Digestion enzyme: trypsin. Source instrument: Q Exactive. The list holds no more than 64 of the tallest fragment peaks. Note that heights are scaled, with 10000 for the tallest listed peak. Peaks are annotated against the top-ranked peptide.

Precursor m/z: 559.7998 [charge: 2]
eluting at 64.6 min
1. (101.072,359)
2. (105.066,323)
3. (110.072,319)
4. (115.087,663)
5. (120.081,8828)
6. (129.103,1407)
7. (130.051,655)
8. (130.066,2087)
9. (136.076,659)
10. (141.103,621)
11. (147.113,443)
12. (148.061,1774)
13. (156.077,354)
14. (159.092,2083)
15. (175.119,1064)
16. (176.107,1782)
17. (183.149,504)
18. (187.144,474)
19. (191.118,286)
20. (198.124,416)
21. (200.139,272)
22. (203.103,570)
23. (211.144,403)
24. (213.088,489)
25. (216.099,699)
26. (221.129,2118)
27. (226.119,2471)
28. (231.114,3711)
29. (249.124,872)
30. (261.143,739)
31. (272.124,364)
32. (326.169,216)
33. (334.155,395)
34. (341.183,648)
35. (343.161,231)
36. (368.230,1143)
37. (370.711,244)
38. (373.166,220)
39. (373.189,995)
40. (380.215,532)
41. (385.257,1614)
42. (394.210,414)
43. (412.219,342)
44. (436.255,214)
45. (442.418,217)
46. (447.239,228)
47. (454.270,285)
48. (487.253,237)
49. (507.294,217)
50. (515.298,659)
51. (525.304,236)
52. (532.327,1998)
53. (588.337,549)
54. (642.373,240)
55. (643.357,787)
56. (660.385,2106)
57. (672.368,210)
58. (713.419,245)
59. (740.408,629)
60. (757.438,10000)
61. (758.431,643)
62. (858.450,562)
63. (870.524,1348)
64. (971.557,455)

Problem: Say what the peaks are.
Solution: y1+ 148.061; y2+ 261.143; b4+ 412.219; b5+ 525.304; b6+ 672.368; b7+ 858.450; y1-H2O+ 130.051; b4-H2O+ 394.210; b5-H2O+ 507.294; a2+ 141.103; internal PDK 341.183; internal IFW 447.239; imm. F 120.081; imm. W 159.092

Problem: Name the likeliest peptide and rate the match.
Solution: APDKIFWLE
ID confidence: 99%
Looks chimeric with: FTLPQFPLR (2+, m/z 559.82): y1+ 175.119; b2+ 249.124; y3+ 385.257; y4+ 532.327; y5+ 660.385; y6+ 757.438; y7+ 870.524